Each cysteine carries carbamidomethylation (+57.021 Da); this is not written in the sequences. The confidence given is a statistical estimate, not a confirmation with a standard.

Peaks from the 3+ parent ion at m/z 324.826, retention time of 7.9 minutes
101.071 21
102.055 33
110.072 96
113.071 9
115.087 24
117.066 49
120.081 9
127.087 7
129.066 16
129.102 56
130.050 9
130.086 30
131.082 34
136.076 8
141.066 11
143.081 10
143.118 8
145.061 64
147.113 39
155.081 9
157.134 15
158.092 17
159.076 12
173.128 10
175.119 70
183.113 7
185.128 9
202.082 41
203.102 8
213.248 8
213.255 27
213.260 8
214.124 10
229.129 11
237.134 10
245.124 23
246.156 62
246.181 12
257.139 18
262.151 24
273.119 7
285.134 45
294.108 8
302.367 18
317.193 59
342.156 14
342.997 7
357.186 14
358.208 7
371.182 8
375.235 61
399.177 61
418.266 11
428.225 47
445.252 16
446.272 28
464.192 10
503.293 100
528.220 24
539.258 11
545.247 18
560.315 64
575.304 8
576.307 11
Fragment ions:
* 101.07 = immonium Q
* 102.06 = immonium E
* 110.07 = immonium H
* 120.08 = immonium F
* 158.09 = y(1)-NH3
* 175.12 = y(1)
* 229.13 = y(2)-NH3
* 246.16 = y(2)
* 257.14 = a(2)
* 285.13 = b(2)
* 317.19 = y(3)
* 342.16 = b(3)
* 371.18 = a(4)
* 399.18 = b(4)
* 428.23 = y(4)-NH3
* 445.25 = y(4)
* 528.22 = b(5)
Rank 1: HFGGEQAAR, 99%
Modified residues: none; Calculated monoisotopic mass: 971.4573 Da; Matched intensity: 38%; Bonds covered: 7 of 8; Species: Legionella pneumophila; Measured neutral mass: 971.456 Da; Order not shown by the fragments: H1-F2

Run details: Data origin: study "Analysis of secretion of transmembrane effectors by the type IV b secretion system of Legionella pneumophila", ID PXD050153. Sample from Legionella pneumophila. The protease here was trypsin. For these measurements the instrument was Q Exactive and fragmentation was done by HCD.